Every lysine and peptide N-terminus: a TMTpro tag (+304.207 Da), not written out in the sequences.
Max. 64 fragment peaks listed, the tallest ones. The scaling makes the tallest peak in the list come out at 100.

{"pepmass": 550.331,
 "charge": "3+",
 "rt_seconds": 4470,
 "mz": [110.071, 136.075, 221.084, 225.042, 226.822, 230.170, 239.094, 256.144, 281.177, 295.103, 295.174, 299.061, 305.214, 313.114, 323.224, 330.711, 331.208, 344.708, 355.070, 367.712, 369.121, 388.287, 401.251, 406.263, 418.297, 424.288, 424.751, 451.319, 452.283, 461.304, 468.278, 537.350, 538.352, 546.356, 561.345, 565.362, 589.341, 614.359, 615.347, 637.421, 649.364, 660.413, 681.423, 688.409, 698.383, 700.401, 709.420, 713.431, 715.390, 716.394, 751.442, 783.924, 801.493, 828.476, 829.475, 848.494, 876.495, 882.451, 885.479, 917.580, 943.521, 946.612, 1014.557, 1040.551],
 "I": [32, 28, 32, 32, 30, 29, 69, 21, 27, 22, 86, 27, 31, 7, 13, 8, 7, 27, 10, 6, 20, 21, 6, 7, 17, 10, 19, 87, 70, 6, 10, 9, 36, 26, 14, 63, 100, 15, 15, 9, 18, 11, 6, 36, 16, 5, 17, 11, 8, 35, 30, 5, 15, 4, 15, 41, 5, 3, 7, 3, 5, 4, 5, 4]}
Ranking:
- FHVLPWNK	0.99
Monoisotopic mass: 1647.9746 Da; Share of listed intensity explained: 48%; Measured neutral mass: 1647.971 Da
Assigned peaks:
* 589.341 = b2
* 451.319 = y1
* 295.174 = b2++
* 452.283 = b1
* 565.362 = y2
* 848.494 = y4
* 688.409 = b3
* 110.071 = Imm-H
* 305.214 = whole tag
* 751.442 = y3
* 344.708 = b3++
* 424.751 = y4++
* 801.493 = b4
* 561.345 = a2
* 660.413 = a3
* 424.288 = a1
* 367.712 = y3-NH3++
* 401.251 = b4++
Probable co-eluting peptide: YFTLNAVSK/3 at m/z 550.99, with y2 538.352, b2 615.347, y3 637.421, b3 716.394, b4 829.475, b5 943.521, b6 1014.557

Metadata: Peptides were generated by digestion with trypsin. Acquisition was done on Orbitrap Fusion Lumos.